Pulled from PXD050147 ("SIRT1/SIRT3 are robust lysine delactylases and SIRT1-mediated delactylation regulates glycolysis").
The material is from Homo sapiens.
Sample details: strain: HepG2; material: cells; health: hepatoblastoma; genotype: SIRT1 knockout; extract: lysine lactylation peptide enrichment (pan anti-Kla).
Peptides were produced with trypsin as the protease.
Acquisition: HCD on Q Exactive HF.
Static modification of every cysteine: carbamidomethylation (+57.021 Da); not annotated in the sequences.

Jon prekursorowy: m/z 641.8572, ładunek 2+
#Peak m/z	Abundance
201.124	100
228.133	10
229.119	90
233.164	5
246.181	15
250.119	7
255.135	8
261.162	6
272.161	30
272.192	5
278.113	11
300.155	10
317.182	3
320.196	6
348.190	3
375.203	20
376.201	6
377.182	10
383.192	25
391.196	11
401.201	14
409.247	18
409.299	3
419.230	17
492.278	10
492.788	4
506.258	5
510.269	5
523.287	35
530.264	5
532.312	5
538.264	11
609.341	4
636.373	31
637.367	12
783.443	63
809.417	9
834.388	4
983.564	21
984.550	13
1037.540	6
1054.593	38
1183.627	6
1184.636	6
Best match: VEAK[+72.0211]FINYVK
Match confidence: 75%
Also possible: nothing close
Precursor neutral mass: 1281.700 Da
Peak assignments:
a2: 201.12
b2: 229.12
y6: 783.44
y8: 1054.59
y4: 523.29
y5: 636.37
a3: 272.16
internal-EAK[+72.0211]-18: 383.19
y7: 983.56
internal-FIN: 375.20
y3: 409.25
internal-AK[+72.0211]F: 419.23
y2: 246.18
internal-EAK[+72.0211]: 401.20
internal-INY: 391.20
internal-NY: 278.11
internal-FINY: 538.26
b3: 300.16
internal-NYV: 377.18
internal-IN: 228.13
y7^2: 492.28
internal-NY-28: 250.12
internal-K[+72.0211]F-28: 320.20
b8: 1037.54
y9+i: 1184.64
internal-FI: 261.16
y9: 1183.63
y4-17: 506.26
b8-18^2: 510.27
internal-FI-28: 233.16
internal-AK[+72.0211]FI: 532.31
internal-K[+72.0211]F: 348.19